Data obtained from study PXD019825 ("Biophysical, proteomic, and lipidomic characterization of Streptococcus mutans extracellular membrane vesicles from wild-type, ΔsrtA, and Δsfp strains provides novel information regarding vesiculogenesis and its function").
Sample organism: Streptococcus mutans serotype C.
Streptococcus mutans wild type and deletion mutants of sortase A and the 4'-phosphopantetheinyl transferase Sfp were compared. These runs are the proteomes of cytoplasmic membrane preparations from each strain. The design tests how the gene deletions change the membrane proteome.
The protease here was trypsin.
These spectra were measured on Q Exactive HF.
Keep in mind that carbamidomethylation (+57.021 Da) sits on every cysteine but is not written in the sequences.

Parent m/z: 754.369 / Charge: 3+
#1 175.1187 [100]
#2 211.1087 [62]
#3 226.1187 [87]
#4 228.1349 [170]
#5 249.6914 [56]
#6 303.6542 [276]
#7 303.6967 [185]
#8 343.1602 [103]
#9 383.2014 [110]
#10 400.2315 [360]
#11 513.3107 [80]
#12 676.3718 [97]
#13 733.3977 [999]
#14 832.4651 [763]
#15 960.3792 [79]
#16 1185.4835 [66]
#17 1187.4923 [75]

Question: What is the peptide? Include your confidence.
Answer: VQDYSHDDLNNKVGYIPQR
Reliability: confident, 99%

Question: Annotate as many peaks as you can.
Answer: 175.1187 y1, 400.2315 y3, 513.3107 y4, 676.3718 y5, 733.3977 y6, 832.4651 y7, 228.1349 b2, 343.1602 b3, 960.3792 b8, 1187.4923 b10, 383.2014 y3-NH3, 211.1087 b2-NH3, 226.1187 int PQ

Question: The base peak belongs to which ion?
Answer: The peak at m/z 733.3977 is the ion y6, which here means the last 6 residues (GYIPQR), charge 1+.